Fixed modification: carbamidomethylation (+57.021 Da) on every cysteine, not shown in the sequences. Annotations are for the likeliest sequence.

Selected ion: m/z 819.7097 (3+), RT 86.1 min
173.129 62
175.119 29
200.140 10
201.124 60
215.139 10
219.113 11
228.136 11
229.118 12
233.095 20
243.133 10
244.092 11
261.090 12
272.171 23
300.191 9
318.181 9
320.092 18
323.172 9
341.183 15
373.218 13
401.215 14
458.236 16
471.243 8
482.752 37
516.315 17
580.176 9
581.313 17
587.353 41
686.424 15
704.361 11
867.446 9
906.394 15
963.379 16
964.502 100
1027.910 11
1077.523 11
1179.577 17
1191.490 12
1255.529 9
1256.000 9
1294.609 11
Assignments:
| m/z | ion |
|---|---|
| 175.119 | y1 |
| 272.171 | y2 |
| 373.218 | y3 |
| 581.313 | y5 |
| 867.446 | y8 |
| 964.502 | y9 |
| 482.752 | y9++ |
| 1179.577 | y11 |
| 1294.609 | y12 |
| 704.361 | y13++ |
| 261.090 | b2 |
| 580.176 | b5 |
| 233.095 | a2 |
| 201.124 | internal VE-CO |
| 215.139 | internal EI-CO |
| 229.118 | internal VE |
| 243.133 | internal EI |
| 320.092 | internal DGM(+15.99) |
| 471.243 | internal VEIE |
Assignment: MEDGM(+15.99)VEIELDSQPGTQHATPR
Probability correct: 0.95
Modified residues: oxidation on M5 | Calculated mass: 2456.0948 Da | Mass error: +5.1 ppm | Intensity explained: 56% | Backbone bonds with an ion: 11 of 21 | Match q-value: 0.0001 | Taxon: Caenorhabditis elegans | Order not fixed by the main ion series: M1-E2, D3-M5, V6-E9, S12-Q13, G15-Q17, H18-A19

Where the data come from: Organisms in this study: Caenorhabditis elegans and Homo sapiens. Proteins were subjected to digestion with trypsin. Precursors were fragmented using HCD; instrument: Q Exactive HF.